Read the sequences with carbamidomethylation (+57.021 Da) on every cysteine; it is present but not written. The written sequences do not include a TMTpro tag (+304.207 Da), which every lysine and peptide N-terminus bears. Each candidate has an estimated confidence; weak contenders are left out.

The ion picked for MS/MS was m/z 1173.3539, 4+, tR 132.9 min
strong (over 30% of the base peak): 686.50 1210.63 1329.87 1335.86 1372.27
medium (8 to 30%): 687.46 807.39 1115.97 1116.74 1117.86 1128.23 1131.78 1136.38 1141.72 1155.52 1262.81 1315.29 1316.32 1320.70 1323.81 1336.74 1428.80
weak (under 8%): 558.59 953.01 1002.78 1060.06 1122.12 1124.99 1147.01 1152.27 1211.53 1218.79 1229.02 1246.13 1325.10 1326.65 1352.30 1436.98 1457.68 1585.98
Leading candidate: SLAANLQLLTQGQSEQKPLILTEDDDEDDDVPEGVER as its M+1 isotope (confidence 0.65); alternatively SLAANLQLLTQGQSEQ[+0.9840]KPLILTEDDDEDDDVPEGVER (confidence 0.05); alternatively SLAANLQLLTQGQ[+0.9840]SEQKPLILTEDDDEDDDVPEGVER (confidence 0.05); alternatively SLAANLQLLTQ[+0.9840]GQSEQKPLILTEDDDEDDDVPEGVER (confidence 0.05)
Measured neutral mass: 4689.386 Da (M+1 peak)
Explained peaks (best match): 686.50 is y6, 687.46 is y6 M+1, 1002.78 is b7, 1115.97 is b8, 1136.38 is y20(2+), 1210.63 is b17(2+), 1229.02 is b9, 1315.29 is b19(2+), 1329.87 is b10, 1352.30 is y21(2+), 1372.27 is b20(2+) or y34(3+), 1428.80 is b21(2+)

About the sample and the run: Taxon: Homo sapiens. Recorded for this sample: strain: Ramos; material: cells. The proteins were cleaved with trypsin. Fragmented using CID. Fragment masses are of low resolution, good to about 0.5 m/z.